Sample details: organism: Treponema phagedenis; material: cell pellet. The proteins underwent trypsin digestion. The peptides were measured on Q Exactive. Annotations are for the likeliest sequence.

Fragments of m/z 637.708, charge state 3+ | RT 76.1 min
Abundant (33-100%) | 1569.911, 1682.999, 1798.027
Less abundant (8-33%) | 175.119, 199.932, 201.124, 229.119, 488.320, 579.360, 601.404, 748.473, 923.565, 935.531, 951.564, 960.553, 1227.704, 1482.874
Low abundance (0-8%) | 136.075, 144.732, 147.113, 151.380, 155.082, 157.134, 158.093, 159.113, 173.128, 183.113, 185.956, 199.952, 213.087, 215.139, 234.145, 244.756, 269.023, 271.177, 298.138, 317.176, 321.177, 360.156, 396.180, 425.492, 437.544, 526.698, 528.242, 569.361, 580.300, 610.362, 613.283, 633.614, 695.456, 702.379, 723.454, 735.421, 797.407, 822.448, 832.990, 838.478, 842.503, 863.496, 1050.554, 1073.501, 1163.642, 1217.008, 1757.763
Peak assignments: 155.08 int. PG | 158.09 y1-NH3 | 175.12 y1 | 201.12 a2 | 213.09 int. PD | 215.14 int. LT | 229.12 b2 | 271.18 y2-NH3 | 360.16 int. PDF | 488.32 y4 | 601.40 y5 | 748.47 y6 | 832.99 y15-H2O(2+) | 838.48 b8 | 863.50 y7 | 923.57 a9 | 951.56 b9 | 960.55 y8 | 1163.64 b11 | 1227.70 y11 | 1482.87 y13 | 1569.91 y14 | 1683.00 y15 | 1798.03 y16
Putative IDs:
  IDLSVRPGLPDFLTVLR	0.99
Modifications: none
Calculated monoisotopic mass: 1910.0989 Da
Observed mass: 1910.102 Da